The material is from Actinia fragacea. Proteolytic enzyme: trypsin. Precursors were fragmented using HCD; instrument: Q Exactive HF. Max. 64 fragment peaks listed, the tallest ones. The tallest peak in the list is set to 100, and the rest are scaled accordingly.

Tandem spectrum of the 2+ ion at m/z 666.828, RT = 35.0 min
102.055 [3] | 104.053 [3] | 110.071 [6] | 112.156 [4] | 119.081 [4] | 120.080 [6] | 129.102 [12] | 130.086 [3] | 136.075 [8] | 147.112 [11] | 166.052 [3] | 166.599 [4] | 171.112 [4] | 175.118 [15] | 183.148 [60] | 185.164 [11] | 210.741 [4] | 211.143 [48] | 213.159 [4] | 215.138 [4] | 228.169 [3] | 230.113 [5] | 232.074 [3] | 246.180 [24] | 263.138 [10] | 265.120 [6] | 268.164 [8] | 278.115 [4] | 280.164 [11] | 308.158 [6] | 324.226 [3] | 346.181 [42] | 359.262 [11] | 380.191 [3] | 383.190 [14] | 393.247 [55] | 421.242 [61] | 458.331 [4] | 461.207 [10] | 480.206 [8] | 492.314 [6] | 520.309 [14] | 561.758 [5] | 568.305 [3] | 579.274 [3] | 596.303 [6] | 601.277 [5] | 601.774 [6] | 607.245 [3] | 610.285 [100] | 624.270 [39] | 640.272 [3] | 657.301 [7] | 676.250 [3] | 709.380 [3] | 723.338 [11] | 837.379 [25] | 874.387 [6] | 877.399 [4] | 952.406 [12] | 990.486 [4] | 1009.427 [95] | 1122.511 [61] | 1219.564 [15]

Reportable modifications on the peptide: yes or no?
No.

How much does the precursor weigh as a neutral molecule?
First m/z − 1.00728, then × 2: 1331.641 Da.

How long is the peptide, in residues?
It contains 12 residues.

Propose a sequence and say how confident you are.
IPLGDNVYDGNR [0.99]

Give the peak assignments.
175.118: y1, 346.181: y3, 461.207: y4, 624.270: y5, 723.338: y6, 837.379: y7, 952.406: y8, 1009.427: y9, 1122.511: y10, 561.758: y10 2+, 1219.564: y11, 610.285: y11 2+, 211.143: b2, 324.226: b3, 709.380: b7, 607.245: y5-NH3, 601.277: y11-H2O 2+, 601.774: y11-NH3 2+, 183.148: a2, 171.112: int. LG, 263.138: int. VY, 268.164: int. PLG, 383.190: int. PLGD, 596.303: int. PLGDNV, 136.075: imm. Y